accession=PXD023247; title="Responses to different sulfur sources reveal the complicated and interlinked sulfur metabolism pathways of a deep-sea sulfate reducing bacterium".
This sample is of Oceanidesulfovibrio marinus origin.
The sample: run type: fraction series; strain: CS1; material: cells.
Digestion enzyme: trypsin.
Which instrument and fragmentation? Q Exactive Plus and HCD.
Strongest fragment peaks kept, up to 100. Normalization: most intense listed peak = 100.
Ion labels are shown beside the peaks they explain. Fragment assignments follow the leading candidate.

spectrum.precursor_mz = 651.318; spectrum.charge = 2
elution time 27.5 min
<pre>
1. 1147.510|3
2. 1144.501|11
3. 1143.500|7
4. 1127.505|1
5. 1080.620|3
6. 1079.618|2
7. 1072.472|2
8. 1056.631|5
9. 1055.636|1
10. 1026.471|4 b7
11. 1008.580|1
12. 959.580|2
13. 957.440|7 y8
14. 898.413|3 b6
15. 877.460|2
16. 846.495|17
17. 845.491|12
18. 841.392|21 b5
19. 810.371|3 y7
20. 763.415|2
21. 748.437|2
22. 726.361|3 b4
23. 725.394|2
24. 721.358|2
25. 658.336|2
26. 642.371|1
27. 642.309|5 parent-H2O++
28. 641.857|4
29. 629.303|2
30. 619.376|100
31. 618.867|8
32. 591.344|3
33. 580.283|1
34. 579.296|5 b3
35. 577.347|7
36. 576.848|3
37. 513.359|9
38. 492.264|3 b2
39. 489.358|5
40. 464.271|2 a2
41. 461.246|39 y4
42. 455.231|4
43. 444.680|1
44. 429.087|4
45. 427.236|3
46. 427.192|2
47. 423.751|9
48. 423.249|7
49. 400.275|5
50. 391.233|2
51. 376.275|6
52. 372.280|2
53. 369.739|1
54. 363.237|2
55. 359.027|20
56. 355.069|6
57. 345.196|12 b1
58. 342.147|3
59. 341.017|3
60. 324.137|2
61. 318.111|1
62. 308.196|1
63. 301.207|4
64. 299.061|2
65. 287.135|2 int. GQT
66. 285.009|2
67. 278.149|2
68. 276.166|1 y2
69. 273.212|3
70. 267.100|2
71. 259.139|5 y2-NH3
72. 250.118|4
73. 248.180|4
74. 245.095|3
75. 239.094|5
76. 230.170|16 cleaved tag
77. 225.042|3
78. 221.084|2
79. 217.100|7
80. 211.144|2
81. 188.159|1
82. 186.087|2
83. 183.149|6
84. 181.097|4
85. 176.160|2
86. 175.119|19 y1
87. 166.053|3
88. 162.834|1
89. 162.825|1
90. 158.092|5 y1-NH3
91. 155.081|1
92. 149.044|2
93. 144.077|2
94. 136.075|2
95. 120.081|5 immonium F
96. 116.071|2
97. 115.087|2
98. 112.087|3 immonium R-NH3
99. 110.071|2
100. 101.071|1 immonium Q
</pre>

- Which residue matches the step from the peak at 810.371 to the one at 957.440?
  The residue mass of phenylalanine (F) is 147.068, which matches the gap of 147.069.

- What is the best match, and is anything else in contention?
  (+229.16)-DFSFDGQTR (confidence 0.99)

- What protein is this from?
  Glycosyltransferase (E8L03_03010, A0ABX6ND20), residues 352 to 360 (other genes whose proteins hold it: 1).